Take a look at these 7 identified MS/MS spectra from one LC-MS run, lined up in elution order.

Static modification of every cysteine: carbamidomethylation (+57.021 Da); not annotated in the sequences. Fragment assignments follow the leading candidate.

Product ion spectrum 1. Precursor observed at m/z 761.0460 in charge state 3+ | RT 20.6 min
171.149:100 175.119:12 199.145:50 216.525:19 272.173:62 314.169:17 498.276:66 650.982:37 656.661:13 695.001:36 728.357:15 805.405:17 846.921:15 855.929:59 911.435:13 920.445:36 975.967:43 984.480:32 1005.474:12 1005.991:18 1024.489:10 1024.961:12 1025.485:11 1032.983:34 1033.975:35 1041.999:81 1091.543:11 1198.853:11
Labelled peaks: 175.119 is y1; 272.173 is y2; 498.276 is y8^2+; 805.405 is y14^2+; 855.929 is y15^2+; 920.445 is y16^2+; 984.480 is y17^2+; 1041.999 is y18^2+; 695.001 is y18^3+; 1091.543 is y19^2+; 199.145 is b2; 314.169 is b3; 1005.474 is b18^2+; 846.921 is y15-H2O^2+; 911.435 is y16-H2O^2+; 975.967 is y17-NH3^2+; 1032.983 is y18-H2O^2+; 1024.489 is b10-H2O; 1025.485 is b10-NH3; 171.149 is a2
Best match: VVDQETGAELEDNRPAREPR
Estimated confidence: strong, 90%

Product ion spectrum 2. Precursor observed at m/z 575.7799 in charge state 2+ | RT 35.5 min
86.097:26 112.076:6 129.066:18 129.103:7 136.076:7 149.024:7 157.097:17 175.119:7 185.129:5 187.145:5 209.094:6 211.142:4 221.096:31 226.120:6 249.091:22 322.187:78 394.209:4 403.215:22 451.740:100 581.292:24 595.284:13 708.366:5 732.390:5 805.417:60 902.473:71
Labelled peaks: 175.119 is y1; 322.187 is y2; 595.284 is y5; 708.366 is y6; 805.417 is y7; 403.215 is y7^2+; 902.473 is y8; 451.740 is y8^2+; 249.091 is b2; 394.209 is y7-H2O^2+; 221.096 is a2; 211.142 is int. PL; 581.292 is int. PPLTGD; 86.097 is immonium L/I
Best match: M(ox)TPPLTGDFR
Estimated confidence: very strong, 99%

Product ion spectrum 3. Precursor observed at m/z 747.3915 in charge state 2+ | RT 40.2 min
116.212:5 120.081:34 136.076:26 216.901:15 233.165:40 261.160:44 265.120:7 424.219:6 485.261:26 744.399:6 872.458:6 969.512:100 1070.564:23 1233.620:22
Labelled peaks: 744.399 is y7; 872.458 is y8; 969.512 is y9; 485.261 is y9^2+; 1070.564 is y10; 1233.620 is y11; 261.160 is b2; 424.219 is b3; 233.165 is a2; 265.120 is int. YT; 120.081 is immonium F; 136.076 is immonium Y
Best match: FLYTPQGQEIAAR
Estimated confidence: strong, 90%

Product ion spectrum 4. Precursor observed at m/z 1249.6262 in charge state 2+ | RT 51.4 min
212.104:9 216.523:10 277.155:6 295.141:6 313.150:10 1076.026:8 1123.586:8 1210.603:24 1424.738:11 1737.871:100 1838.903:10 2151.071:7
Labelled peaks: 1123.586 is y9; 1210.603 is y10; 1424.738 is y12; 1737.871 is y15; 1838.903 is y16; 2151.071 is y19; 1076.026 is y19^2+; 277.155 is b2; 212.104 is int. PN; 295.141 is int. PNT-H2O; 313.150 is int. PNT
Best match: YLAPNTTPTDTISSQESLYQIR
Estimated confidence: strong, 90%

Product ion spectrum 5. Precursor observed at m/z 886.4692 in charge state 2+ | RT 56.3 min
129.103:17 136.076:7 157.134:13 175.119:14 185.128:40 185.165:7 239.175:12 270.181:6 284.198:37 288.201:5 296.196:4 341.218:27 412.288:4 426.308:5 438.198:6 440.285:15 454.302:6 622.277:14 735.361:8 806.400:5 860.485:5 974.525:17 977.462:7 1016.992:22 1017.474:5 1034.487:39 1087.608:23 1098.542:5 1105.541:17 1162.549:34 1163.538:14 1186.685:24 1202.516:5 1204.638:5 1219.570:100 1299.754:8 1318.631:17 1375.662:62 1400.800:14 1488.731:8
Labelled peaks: 175.119 is y1; 622.277 is y5; 735.361 is y6; 806.400 is y7; 977.462 is y9; 1034.487 is y10; 1105.541 is y11; 1162.549 is y12; 1219.570 is y13; 1318.631 is y14; 1375.662 is y15; 1488.731 is y16; 185.128 is b2; 284.198 is b3; 454.302 is b5; 1017.474 is y10-NH3; 157.134 is a2; 426.308 is a5; 270.181 is int. VIG; 341.218 is int. AVIG
Best match: IAVIGVGGAGGNAIANMMR
Estimated confidence: very strong, 99%

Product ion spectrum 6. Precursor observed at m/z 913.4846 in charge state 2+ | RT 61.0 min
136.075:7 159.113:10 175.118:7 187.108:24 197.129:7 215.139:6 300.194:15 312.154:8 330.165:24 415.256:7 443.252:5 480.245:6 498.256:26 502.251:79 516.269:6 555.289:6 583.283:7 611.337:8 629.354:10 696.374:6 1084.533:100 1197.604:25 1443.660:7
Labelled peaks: 502.251 is y4; 1084.533 is y9; 1197.604 is y10; 187.108 is b2; 300.194 is b3; 516.269 is b5; 629.354 is b6; 498.256 is b5-H2O; 611.337 is b6-H2O; 159.113 is a2; 197.129 is int. LT-H2O; 215.139 is int. LT; 312.154 is int. LTD-H2O; 330.165 is int. LTD; 443.252 is int. LTDI
Best match: SVLTDILPEGWLPEEK
Estimated confidence: strong, 90%

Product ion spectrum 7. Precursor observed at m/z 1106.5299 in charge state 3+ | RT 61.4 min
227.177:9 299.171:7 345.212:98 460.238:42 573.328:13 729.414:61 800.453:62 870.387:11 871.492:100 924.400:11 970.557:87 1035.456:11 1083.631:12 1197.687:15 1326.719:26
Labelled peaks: 345.212 is y3; 460.238 is y4; 573.328 is y5; 729.414 is y7; 800.453 is y8; 871.492 is y9; 970.557 is y10; 1083.631 is y11; 1197.687 is y12; 1326.719 is y13; 227.177 is b2; 1035.456 is b9; 870.387 is b8-H2O; 299.171 is int. VAAG
Best match: LLDQDDTSFGFNASTDTYENLVAAGVIDPTK
Estimated confidence: strong, 90%

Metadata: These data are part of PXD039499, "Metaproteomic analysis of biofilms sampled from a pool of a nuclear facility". Experimental condition: organism: biofilm bacterial community (Sphingomonas, Caulobacter, Acidovorax); material: biofilm scraped from pool wall; setting: storage pool for radioactive materials in a nuclear facility. Cleavage enzyme: trypsin. Instrument: Q Exactive HF.